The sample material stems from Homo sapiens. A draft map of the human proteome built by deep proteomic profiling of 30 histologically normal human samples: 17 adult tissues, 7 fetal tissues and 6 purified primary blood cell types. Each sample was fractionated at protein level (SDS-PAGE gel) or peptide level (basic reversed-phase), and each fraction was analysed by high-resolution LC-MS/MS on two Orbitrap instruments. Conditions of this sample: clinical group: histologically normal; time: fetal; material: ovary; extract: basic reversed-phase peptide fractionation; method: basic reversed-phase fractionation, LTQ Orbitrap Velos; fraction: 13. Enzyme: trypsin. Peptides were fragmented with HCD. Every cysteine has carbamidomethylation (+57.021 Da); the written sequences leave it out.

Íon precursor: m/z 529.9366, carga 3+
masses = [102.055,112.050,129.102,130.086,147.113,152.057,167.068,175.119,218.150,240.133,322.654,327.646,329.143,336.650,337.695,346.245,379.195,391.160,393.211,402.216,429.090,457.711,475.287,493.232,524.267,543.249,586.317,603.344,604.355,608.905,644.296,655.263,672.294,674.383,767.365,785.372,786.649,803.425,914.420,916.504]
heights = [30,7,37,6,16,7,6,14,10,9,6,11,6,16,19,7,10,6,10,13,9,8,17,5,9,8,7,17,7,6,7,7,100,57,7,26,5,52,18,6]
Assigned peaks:
147.113,y1
218.150,y2
346.245,y3
475.287,y4
603.344,y5
674.383,y6
337.695,y6++
803.425,y7
402.216,y7++
916.504,y8
543.249,b4
672.294,b5
336.650,b5++
785.372,b6
914.420,b7
457.711,b7++
493.232,b8++
129.102,y1-H2O
130.086,y1-NH3
586.317,y5-NH3
393.211,y7-H2O++
655.263,b5-NH3
327.646,b5-H2O++
767.365,b6-H2O
644.296,a5
329.143,internal-EAQ
102.055,E immonium
Candidate peptides:
#1 QREEEIEAQEKAK	high, 99%
PTMs: none; Elemental formula: C65H110N20O26; Monoisotopic mass: 1586.7900 Da; Precursor error: -1.3 ppm; Bonds covered: 9 of 12; Protein match: DnaJ homolog subfamily C member 8 (DNAJC8, O75937); Measured neutral mass: 1586.788 Da